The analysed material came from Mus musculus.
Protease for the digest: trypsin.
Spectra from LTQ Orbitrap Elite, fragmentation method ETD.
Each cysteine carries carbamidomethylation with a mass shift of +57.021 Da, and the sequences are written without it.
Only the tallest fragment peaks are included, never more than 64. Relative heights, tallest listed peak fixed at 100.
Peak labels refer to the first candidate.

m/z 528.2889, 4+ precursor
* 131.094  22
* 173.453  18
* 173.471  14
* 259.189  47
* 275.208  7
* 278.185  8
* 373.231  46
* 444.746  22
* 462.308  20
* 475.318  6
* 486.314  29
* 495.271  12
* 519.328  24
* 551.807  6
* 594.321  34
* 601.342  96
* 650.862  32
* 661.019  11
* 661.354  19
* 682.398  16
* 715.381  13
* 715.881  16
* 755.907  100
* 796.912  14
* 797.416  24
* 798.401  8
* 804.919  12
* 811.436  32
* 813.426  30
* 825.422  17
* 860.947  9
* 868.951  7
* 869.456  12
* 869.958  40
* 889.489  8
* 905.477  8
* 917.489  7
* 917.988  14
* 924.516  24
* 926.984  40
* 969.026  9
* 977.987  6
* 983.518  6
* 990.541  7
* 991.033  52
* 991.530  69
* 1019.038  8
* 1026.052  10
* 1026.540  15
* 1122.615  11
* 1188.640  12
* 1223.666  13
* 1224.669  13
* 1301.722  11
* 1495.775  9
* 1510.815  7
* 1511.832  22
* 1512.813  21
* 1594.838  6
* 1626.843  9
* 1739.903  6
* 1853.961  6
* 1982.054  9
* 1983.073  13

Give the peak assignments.
275.208: y2 +KK, 131.094: z1 +K, 259.189: z2 +K, 373.231: z3 +N, 486.314: z4 +I, 601.342: z5 +D, 444.746: z7++ +MR, 495.271: z8++ +T, 594.321: z10++ +TP, 650.862: z11++ +L, 715.381: z12++ +E, 796.912: z13++ +Y, 825.422: z14++ +G, 860.947: z15++ +A, 917.489: z16++ +L, 278.185: c2 +LF, 462.308: c4 +LA, 519.328: c5 +G, 682.398: c6 +Y, 811.436: c7 +E, 924.516: c8 +L, 1122.615: c10 +TP, 1223.666: c11 +T, 1510.815: c13 +MR, 755.907: c13++, 813.426: c14++ +D, 869.958: c15++ +I, 926.984: c16++ +N, 991.033: c17++ +K, 661.019: c17+++, 889.489: z7+H, 990.541: z8+H, 1188.640: z10+H, 1301.722: z11+H, 661.354: c17+++ 13C, 715.881: z12++ 13C, 797.416: z13++ 13C, 917.988: z16++ 13C, 991.530: c17++ 13C, 1224.669: c11 13C

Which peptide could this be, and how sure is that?
LFLAGYELTPTMRDINKK
P(correct): 99%
Also possible: none found